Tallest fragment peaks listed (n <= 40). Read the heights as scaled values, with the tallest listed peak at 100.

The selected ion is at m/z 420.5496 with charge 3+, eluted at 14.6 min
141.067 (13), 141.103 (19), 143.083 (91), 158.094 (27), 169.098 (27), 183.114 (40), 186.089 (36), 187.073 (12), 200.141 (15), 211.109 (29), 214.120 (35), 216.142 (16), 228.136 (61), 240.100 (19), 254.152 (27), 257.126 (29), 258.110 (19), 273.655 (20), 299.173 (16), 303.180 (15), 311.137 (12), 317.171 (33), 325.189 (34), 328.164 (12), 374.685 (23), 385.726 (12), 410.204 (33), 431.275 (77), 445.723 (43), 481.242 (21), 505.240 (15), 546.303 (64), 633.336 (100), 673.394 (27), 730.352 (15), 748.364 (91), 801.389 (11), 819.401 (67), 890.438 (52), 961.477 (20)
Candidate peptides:
* LNAAAADSN[Deamidated]GARK (confidence 0.99)
Modified residues: deamidation on N9
Molecular formula: C50H86N18O20
Error: +0.3 ppm
Share of listed intensity explained: 80%
Bond coverage: 8 of 12
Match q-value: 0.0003
Source protein: Regulatory protein zeste (LOC113498421, A0A7E5W0Y7)
Position in protein: 52-64
Species: Trichoplusia ni
Neutral mass: 1258.627 Da
Residues whose order the peaks leave open: L1-N2, G10-K13
Labelled peaks:
141.067 13 none
141.103 19 none
143.083 91 internal AA
158.094 27 internal NA-CO
169.098 27 none
183.114 40 none
186.089 36 internal NA
187.073 12 internal AD
200.141 15 a2
211.109 29 b2-NH3
214.120 35 internal AAA
216.142 16 y4++
228.136 61 b2
240.100 19 none
254.152 27 none
257.126 29 internal NAA
258.110 19 internal AAD
273.655 20 y5++
299.173 16 b3
303.180 15 none
311.137 12 none
317.171 33 y6++
325.189 34 none
328.164 12 internal NAAA
374.685 23 y7++
385.726 12 none
410.204 33 y8++
431.275 77 y4
445.723 43 y9++
481.242 21 y10++
505.240 15 none
546.303 64 y5
633.336 100 y6
673.394 27 none
730.352 15 y7-H2O
748.364 91 y7
801.389 11 y8-H2O
819.401 67 y8
890.438 52 y9
961.477 20 y10

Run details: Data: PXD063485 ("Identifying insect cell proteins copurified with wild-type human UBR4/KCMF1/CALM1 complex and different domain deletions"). The sample was sourced from Trichoplusia ni. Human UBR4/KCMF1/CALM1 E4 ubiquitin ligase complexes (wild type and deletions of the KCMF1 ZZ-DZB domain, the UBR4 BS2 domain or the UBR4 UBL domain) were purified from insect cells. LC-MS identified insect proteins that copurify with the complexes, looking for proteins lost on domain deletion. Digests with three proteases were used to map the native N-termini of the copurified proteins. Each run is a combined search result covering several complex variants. Enzyme: trypsin. Tandem mass spectra were obtained on Orbitrap Exploris 480 by means of HCD fragmentation.